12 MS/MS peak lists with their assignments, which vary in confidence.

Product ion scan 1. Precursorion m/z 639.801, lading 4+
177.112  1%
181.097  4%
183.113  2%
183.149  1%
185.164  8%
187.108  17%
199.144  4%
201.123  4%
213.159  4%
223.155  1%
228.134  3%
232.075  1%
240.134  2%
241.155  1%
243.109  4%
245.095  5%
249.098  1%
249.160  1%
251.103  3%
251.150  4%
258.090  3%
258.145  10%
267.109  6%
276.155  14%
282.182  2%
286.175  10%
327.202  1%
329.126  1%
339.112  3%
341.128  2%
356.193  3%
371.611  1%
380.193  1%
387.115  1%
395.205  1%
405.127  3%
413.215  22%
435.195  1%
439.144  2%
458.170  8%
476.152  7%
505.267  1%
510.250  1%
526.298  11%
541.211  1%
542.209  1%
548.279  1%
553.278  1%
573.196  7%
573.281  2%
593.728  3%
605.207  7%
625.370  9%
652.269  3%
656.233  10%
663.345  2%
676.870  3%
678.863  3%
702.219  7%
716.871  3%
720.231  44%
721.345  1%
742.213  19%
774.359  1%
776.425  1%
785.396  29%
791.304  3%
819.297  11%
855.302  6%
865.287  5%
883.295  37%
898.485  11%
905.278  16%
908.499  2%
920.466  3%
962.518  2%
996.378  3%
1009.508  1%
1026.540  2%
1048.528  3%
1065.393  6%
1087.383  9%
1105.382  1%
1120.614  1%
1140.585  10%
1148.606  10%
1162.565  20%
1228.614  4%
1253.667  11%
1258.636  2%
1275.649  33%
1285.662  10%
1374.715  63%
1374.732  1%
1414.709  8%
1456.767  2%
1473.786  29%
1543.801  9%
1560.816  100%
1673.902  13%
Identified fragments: none
Possible peptides: no peptide assigned
Precursor neutral mass: 2555.175 Da

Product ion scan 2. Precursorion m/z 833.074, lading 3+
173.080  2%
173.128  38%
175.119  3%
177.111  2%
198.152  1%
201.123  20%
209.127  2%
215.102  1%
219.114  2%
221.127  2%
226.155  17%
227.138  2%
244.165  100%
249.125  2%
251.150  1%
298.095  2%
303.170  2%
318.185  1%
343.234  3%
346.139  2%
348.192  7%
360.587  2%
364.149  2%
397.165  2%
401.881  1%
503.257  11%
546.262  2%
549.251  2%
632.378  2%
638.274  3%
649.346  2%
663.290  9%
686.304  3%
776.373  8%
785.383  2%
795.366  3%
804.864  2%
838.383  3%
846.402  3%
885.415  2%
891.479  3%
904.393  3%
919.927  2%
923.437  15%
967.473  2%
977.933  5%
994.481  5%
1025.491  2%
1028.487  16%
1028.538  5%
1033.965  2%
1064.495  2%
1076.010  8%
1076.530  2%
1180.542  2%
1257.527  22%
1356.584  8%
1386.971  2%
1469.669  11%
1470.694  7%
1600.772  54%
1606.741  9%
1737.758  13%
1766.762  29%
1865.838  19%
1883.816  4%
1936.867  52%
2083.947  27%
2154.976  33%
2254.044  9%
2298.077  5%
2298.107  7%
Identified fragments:
| m/z | ion |
|---|---|
| 244.17 | y_2 +PK |
| 343.23 | y_3 +V |
| 632.38 | y_6 +AFA |
| 891.48 | y_8 +C[Carbamidomethyl]V |
| 1028.54 | y_9 +H |
| 846.40 | y_15 2+ |
| 967.47 | y_17 2+ +LE |
| 201.12 | b_2 +SL |
| 348.19 | b_3 +F |
| 1257.53 | b_11 |
| 1356.58 | b_12 +V |
| 1469.67 | b_13 +L |
| 1606.74 | b_14 +H |
| 1766.76 | b_15 +C[Carbamidomethyl] |
| 1865.84 | b_16 +V |
| 1936.87 | b_17 +A |
| 2083.95 | b_18 +F |
| 2154.98 | b_19 +A |
| 2254.04 | b_20 +V |
| 226.16 | y_2-H2O |
| 227.14 | y_2-NH3 |
| 546.26 | b_5-H2O |
| 795.37 | b_14-NH3 2+ |
| 1033.97 | b_18-NH3 2+ |
| 173.13 | a_2 |
| 215.10 | internal DV |
| 219.11 | internal AF |
| 221.13 | internal FT-CO |
| 249.13 | internal FT |
| 251.15 | internal LH |
| 298.10 | internal HC[Carbamidomethyl] |
| 346.14 | internal FTD-H2O |
| 364.15 | internal FTD |
| 397.17 | internal HC[Carbamidomethyl]V |
Possible peptides:
1) SLFTDLEAENDVLHC[Carbamidomethyl]VAFAVPK with a sodium ion in place of a proton (+21.982 Da); the site is not settled: 90%
From protein: Alpha-2-macroglobulin (A2M, P01023)
Precursor neutral mass: 2496.200 Da

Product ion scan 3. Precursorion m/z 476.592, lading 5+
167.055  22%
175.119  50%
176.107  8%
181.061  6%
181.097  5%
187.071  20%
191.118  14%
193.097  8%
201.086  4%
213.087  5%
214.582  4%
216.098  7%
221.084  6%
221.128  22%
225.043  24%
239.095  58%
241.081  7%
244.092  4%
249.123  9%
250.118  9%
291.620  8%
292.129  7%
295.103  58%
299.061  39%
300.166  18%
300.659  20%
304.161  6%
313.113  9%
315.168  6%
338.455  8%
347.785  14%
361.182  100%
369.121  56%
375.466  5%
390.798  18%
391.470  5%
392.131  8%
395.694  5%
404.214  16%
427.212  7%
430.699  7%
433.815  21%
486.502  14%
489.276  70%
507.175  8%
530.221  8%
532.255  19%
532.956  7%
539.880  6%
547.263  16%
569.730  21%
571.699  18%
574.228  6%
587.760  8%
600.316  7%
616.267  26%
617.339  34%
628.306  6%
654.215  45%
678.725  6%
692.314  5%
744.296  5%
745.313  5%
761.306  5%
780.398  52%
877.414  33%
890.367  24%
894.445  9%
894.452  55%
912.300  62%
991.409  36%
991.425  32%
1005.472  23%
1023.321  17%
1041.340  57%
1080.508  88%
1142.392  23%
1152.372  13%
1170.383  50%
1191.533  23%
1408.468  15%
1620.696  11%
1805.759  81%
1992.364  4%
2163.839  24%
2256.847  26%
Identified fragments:
| m/z | ion |
|---|---|
| 175.12 | y_1 +R |
| 304.16 | y_2 +E |
| 361.18 | y_3 +G |
| 181.10 | y_3 2+ |
| 489.28 | y_4 +K |
| 617.34 | y_5 +Q |
| 780.40 | y_6 +Y |
| 894.45 | y_7 +N |
| 1080.51 | y_9 +GE |
| 2163.84 | y_17 |
| 216.10 | b_2 +SQ |
| 654.22 | b_5 +RE[Cation:Ca]D |
| 392.13 | b_6 2+ +E |
| 912.30 | b_7 +E |
| 1041.34 | b_8 +E |
| 1170.38 | b_9 +E |
| 678.73 | b_11 2+ +EG |
| 600.32 | y_5-NH3 |
| 300.17 | y_5-H2O 2+ |
| 300.66 | y_5-NH3 2+ |
| 877.41 | y_7-NH3 |
| 1005.47 | y_8-H2O |
| 1191.53 | y_10-H2O |
| 1023.32 | b_8-H2O |
| 1152.37 | b_9-H2O |
| 1142.39 | a_9 |
| 187.07 | internal EG |
| 244.09 | internal EN |
| 292.13 | internal YQ |
| 315.17 | internal KGE |
Possible peptides:
1) SQREDEEEEEGENYQKGER plus a calcium ion in place of two protons (+37.947 Da), site not determined: 90%
From protein: Secretogranin-1 (CHGB, P05060)
Precursor neutral mass: 2377.924 Da

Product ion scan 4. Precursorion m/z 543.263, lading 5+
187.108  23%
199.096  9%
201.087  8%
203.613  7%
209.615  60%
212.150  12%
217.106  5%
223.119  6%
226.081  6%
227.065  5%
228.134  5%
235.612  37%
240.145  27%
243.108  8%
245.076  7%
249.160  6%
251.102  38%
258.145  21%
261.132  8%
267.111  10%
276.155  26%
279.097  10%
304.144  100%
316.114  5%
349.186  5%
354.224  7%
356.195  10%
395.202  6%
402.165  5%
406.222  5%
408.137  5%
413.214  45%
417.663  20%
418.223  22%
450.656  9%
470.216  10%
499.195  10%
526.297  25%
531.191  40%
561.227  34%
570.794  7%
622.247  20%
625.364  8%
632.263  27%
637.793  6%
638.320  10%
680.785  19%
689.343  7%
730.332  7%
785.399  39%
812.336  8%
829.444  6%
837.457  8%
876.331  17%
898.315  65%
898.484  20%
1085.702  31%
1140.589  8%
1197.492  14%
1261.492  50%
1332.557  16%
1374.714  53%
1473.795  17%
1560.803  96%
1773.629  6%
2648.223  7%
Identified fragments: none
Possible peptides: unassigned
Precursor neutral mass: 2711.279 Da

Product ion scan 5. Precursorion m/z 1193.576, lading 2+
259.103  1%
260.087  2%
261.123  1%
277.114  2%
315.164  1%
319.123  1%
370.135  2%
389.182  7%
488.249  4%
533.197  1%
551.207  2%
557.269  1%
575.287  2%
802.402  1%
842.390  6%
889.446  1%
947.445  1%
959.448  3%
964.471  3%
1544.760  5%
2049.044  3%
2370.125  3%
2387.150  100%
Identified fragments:
| m/z | ion |
|---|---|
| 842.39 | y_7 |
| 1544.76 | b_14 |
| 575.29 | y_10-H2O 2+ |
Possible peptides:
1) LLQDEFPGIPSPLDAAVEC[Carbamidomethyl]HR + a sodium ion in place of a proton (+21.982 Da) (site open): 35%
Precursor neutral mass: 2385.137 Da

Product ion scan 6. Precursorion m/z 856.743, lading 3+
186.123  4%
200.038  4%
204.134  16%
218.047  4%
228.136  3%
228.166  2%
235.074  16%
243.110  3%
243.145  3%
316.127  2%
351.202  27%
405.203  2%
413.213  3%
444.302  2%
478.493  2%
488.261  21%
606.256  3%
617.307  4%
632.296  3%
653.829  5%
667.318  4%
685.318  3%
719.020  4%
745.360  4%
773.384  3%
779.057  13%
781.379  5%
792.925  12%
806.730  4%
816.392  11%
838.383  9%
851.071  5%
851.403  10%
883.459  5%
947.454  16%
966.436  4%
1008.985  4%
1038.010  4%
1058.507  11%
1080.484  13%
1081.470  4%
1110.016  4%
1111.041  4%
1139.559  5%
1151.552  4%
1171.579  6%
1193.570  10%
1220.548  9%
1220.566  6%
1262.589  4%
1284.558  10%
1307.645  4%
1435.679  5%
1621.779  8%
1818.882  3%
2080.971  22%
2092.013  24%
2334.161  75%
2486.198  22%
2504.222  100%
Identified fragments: none
Possible peptides: unassigned
Precursor neutral mass: 2567.207 Da

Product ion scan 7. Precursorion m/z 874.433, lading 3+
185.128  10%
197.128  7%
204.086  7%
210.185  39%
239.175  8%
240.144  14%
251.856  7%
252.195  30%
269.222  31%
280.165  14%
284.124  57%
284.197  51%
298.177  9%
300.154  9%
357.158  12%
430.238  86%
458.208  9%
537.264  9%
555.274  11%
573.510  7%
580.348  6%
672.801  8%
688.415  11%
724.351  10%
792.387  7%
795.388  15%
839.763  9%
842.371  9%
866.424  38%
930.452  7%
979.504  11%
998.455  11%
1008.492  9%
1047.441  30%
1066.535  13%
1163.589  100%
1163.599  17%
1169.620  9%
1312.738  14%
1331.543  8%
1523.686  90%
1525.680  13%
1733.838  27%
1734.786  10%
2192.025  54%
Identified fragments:
| m/z | ion |
|---|---|
| 430.24 | y_4 |
| 842.37 | y_7 +C[Carbamidomethyl]HD |
| 1523.69 | y_13 |
| 1733.84 | y_15 +PL |
| 284.20 | b_3 +GLL |
| 2192.03 | b_19 |
| 284.12 | internal DPA |
| 300.15 | internal GEL |
| 357.16 | internal PVC[Carbamidomethyl] |
| 458.21 | internal PVC[Carbamidomethyl]T |
Possible peptides:
1) GLLFPVC[Carbamidomethyl]TPLPVE[Carbamidomethyl]GELC[Carbamidomethyl]HDPASR: 15%
2) GLLFPVC[Carbamidomethyl]TPLPVEGE[Carbamidomethyl]LC[Carbamidomethyl]HDPASR: 15%
3) GLLFPVC[Carbamidomethyl]TPLPVEGELC[Carbamidomethyl]H[Carbamidomethyl]DPASR: 10%
The peaks do not settle the modification site.
Precursor neutral mass: 2620.277 Da

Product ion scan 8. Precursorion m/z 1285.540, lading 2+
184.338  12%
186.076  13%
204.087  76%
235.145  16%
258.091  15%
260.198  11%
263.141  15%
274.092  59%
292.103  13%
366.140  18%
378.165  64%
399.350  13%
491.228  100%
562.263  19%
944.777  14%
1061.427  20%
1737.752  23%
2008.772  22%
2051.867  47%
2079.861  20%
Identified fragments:
| m/z | ion |
|---|---|
| 491.23 | y_4 |
| 562.26 | y_5 +A |
| 1061.43 | y_9 |
| 1737.75 | y_15 |
| 263.14 | b_2 +VY |
| 378.17 | b_3 +D |
| 2008.77 | b_16 |
| 2079.86 | b_17 +A |
| 235.15 | a_2 |
| 258.09 | internal PC[Carbamidomethyl] |
Possible peptides:
1) VYDYYETDEFAIAEYNAPC[Carbamidomethyl]SK with a sodium ion in place of a proton (+21.982 Da); the site is not settled: 40%
Precursor neutral mass: 2569.065 Da

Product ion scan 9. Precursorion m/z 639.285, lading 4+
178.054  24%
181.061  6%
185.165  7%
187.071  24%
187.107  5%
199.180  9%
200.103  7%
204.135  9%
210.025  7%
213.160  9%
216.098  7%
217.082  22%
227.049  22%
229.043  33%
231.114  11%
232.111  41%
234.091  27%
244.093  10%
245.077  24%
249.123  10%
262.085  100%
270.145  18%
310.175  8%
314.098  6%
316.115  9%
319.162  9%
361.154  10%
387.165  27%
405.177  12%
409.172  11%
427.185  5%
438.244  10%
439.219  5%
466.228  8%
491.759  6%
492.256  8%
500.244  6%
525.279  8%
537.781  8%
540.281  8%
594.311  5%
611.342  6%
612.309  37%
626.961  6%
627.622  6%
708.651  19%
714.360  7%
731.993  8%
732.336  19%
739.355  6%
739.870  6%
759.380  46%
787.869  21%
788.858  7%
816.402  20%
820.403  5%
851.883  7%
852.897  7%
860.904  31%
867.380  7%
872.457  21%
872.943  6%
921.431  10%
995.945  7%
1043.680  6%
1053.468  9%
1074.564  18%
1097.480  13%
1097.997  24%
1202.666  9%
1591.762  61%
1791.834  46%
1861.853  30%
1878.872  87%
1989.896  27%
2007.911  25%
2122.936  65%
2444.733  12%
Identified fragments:
| m/z | ion |
|---|---|
| 319.16 | y_3 +GDK |
| 466.23 | y_4 +F |
| 1074.56 | y_9 |
| 537.78 | y_9 2+ |
| 1202.67 | y_10 +K |
| 739.36 | y_12 2+ +C[Carbamidomethyl]D |
| 1591.76 | y_13 +N |
| 860.90 | y_14 2+ +E |
| 1791.83 | y_15 +A |
| 1878.87 | y_16 +S |
| 626.96 | y_16 3+ |
| 2007.91 | y_17 +E |
| 2122.94 | y_18 +D |
| 1097.48 | y_19 2+ +A |
| 731.99 | y_19 3+ |
| 262.09 | b_2 +TC[Carbamidomethyl] |
| 361.15 | b_3 +V |
| 787.87 | y_13-NH3 2+ |
| 851.88 | y_14-H2O 2+ |
| 1861.85 | y_16-NH3 |
| 1989.90 | y_17-H2O |
| 995.95 | y_17-NH3 2+ |
| 1053.47 | y_18-NH3 2+ |
| 234.09 | a_2 |
| 187.07 | internal AD |
| 216.10 | internal EN-CO |
| 217.08 | internal ES |
| 244.09 | internal EN |
| 245.08 | internal DE |
| 316.12 | internal ADE |
Possible peptides:
1) TC[Carbamidomethyl]VADESAENC[Carbamidomethyl]DKSLH[Carbamidomethyl]TLFGDK: 65%
Precursor neutral mass: 2553.111 Da

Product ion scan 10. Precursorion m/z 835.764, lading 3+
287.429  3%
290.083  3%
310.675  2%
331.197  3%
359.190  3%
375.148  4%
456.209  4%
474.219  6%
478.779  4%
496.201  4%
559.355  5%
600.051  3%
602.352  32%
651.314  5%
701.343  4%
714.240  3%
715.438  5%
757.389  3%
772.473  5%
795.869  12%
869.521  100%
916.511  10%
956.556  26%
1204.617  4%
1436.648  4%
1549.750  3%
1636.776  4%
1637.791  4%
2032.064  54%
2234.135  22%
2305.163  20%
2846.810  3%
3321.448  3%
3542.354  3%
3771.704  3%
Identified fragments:
| m/z | ion |
|---|---|
| 559.36 | y_5 |
| 715.44 | y_7 +GV |
| 772.47 | y_8 +G |
| 869.52 | y_9 +P |
| 956.56 | y_10 +S |
| 478.78 | y_10 2+ |
| 2032.06 | y_21 |
| 2234.14 | y_23 +SD |
| 2305.16 | y_24 +A |
| 359.19 | b_4 |
| 474.22 | b_5 +D |
| 1436.65 | b_15 |
| 1549.75 | b_16 +L |
| 1636.78 | b_17 +S |
| 456.21 | b_5-H2O |
| 331.20 | a_4 |
| 375.15 | internal TASD |
| 1637.79 | b_17 isotope |
Possible peptides:
1) VTASDPLDTLGSEGALSPGGVASLLR and a sodium ion in place of a proton (+21.982 Da), position not fixed by the fragments: 40%
Precursor neutral mass: 2504.270 Da

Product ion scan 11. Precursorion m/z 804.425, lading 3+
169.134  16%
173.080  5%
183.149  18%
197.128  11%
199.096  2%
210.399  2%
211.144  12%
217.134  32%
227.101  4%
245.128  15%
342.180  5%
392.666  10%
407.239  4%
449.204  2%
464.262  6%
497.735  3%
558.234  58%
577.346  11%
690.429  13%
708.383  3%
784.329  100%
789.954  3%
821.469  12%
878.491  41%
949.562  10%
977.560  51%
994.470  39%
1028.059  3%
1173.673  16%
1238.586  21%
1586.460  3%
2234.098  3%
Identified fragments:
| m/z | ion |
|---|---|
| 558.23 | y_5 |
| 784.33 | y_7 +PE |
| 392.67 | y_7 2+ |
| 994.47 | y_9 +PI |
| 497.74 | y_9 2+ |
| 1238.59 | y_11 +PF |
| 407.24 | b_4 |
| 464.26 | b_5 +G |
| 577.35 | b_6 +I |
| 690.43 | b_7 +L |
| 821.47 | b_8 +M |
| 878.49 | b_9 +G |
| 977.56 | b_10 +V |
| 1173.67 | b_12 +PV |
| 949.56 | a_10 |
| 169.13 | internal VP-CO |
| 183.15 | internal PI-CO |
| 197.13 | internal VP |
| 211.14 | internal PI |
| 217.13 | internal PF-CO |
| 227.10 | internal PE |
| 245.13 | internal PF |
| 342.18 | internal PFP |
Possible peptides:
1) AVVHGILMGVPVPFPIPEPD[Dehydrated]GC[Carbamidomethyl]K: 85%
Formula: C112H175N27O28S2
From protein: NPC intracellular cholesterol transporter 2 (NPC2, P61916)
Precursor neutral mass: 2410.253 Da

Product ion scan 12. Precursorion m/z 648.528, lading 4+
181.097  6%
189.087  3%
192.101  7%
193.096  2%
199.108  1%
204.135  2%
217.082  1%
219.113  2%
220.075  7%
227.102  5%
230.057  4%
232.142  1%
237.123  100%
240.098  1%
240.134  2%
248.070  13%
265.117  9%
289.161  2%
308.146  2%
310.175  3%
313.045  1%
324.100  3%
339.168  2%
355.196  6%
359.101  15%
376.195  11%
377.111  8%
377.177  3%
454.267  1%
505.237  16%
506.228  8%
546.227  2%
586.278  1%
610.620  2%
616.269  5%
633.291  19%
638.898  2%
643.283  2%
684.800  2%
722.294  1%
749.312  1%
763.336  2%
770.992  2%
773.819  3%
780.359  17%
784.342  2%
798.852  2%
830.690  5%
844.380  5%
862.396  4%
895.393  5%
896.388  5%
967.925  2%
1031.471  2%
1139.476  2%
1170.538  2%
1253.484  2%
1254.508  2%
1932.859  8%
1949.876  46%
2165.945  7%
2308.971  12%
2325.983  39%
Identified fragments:
| m/z | ion |
|---|---|
| 289.16 | y_2 +NR |
| 376.20 | y_3 +S |
| 505.24 | y_4 +E |
| 633.29 | y_5 +Q |
| 780.36 | y_6 +F |
| 895.39 | y_7 +D |
| 1139.48 | y_9 +N[Deamidated]E |
| 1254.51 | y_10 +D |
| 749.31 | y_12 2+ +DK |
| 798.85 | y_13 2+ +V |
| 830.69 | y_20 3+ |
| 265.12 | b_2 +TY |
| 784.34 | b_13 2+ |
| 616.27 | y_5-NH3 |
| 308.15 | y_5-H2O 2+ |
| 763.34 | y_6-NH3 |
| 1932.86 | y_16-H2O |
| 1031.47 | y_17-H2O 2+ |
| 2308.97 | y_19-H2O |
| 237.12 | a_2 |
| 189.09 | internal SE-CO |
| 199.11 | internal EP-CO |
| 217.08 | internal SE |
| 220.08 | internal C[Carbamidomethyl]S-CO |
| 227.10 | internal EP |
| 248.07 | internal C[Carbamidomethyl]S |
| 324.10 | internal YC[Carbamidomethyl] |
| 355.20 | internal PEK |
| 359.10 | internal C[Carbamidomethyl]SE-H2O |
| 377.11 | internal C[Carbamidomethyl]SE |
| 454.27 | internal PEKV |
Possible peptides:
1) TYC[Carbamidomethyl]SEPEKVDKDN[Deamidated]EDFQESNR: 98%
Formula: C106H159N29O45S
From protein: Ceruloplasmin (CP, P00450)
Precursor neutral mass: 2590.083 Da

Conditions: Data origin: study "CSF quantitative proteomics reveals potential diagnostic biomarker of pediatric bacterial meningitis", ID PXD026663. This sample is of Homo sapiens origin. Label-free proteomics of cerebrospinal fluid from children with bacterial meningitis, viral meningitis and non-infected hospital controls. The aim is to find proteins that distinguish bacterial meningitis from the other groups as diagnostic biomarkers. Proteolysis was carried out with trypsin. Acquired on Q Exactive. Charge deconvolution was applied to those fragments whose charge was readable.